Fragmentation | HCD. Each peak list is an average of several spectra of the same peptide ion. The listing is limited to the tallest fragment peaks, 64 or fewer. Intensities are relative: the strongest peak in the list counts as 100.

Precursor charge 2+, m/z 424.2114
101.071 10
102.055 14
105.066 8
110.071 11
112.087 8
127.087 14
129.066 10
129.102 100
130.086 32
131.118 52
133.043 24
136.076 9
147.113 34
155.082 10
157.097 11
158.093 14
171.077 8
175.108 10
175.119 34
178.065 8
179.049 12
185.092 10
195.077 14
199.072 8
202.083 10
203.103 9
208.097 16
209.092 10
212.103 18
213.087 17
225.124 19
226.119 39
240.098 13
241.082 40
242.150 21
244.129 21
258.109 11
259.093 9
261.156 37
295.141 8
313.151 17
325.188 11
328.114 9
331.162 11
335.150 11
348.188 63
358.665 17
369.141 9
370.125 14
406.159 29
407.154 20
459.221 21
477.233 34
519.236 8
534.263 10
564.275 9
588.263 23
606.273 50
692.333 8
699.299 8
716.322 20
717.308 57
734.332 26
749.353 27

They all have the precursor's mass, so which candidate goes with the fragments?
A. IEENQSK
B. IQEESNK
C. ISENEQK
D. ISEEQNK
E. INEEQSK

Option: B; peptide: IQEESNK. Matching the b and y ions to the spectrum gives 2 for A, 7 for B, 2 for C, 4 for D and 2 for E.

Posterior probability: 0.99
Fragment matches: immonium Q at 101.071, immonium E at 102.055, y_1-H2O at 129.102, y_1-NH3 at 130.086, y_1 at 147.113, b_2-NH3 at 225.124, b_2 at 242.150, y_2-NH3 at 244.129, y_2 at 261.156, y_3-NH3 at 331.162, y_3 at 348.188, y_6-H2O²⁺ at 358.665, y_4-H2O at 459.221, y_4 at 477.233, y_5-H2O at 588.263, y_5 at 606.273, y_6-H2O at 716.322, y_6-NH3 at 717.308, y_6 at 734.332